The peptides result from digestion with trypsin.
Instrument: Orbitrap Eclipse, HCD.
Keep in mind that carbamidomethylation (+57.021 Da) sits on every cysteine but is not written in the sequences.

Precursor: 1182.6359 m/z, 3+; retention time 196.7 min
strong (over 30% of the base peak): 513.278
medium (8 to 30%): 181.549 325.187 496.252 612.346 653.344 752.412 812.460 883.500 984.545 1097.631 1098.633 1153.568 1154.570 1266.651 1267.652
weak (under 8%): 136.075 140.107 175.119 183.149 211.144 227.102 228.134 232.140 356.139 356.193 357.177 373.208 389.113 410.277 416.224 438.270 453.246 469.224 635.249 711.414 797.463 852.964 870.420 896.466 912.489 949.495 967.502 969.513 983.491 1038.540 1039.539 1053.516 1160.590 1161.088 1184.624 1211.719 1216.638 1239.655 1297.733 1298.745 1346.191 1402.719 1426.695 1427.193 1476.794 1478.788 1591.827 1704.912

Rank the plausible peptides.
MSHLK(+56.03)VGSAADIPINISETDLSLLTATVVPPSGR (highly likely)

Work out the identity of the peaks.
513.278 [y5] | 1267.652 [b12 M+1] | 1266.651 [b12] | 612.346 [y6] | 984.545 [y10] | 325.187 [int(PIN)] | 812.460 [y8] | 752.412 [b6] | 1098.633 [y11 M+1] | 1097.631 [y11] | 883.500 [y9] | 653.344 [b5] | 496.252 [y5-NH3] | 1153.568 [b11] | 438.270 [int(IPIN)] | 373.208 [int(TATV)] | 175.119 [y1] | 183.149 [int(IP-CO)] | 711.414 [y7] | 211.144 [int(IP)] | 356.139 [b3] | 416.224 [y4] | 967.502 [b9] | 896.466 [b8] | 469.224 [b4] | 232.140 [y2] | 949.495 [b9-H2O] | 1476.794 [b14] | 1039.539 [b10 M+1] | 228.134 [int(IN)] | 1038.540 [b10]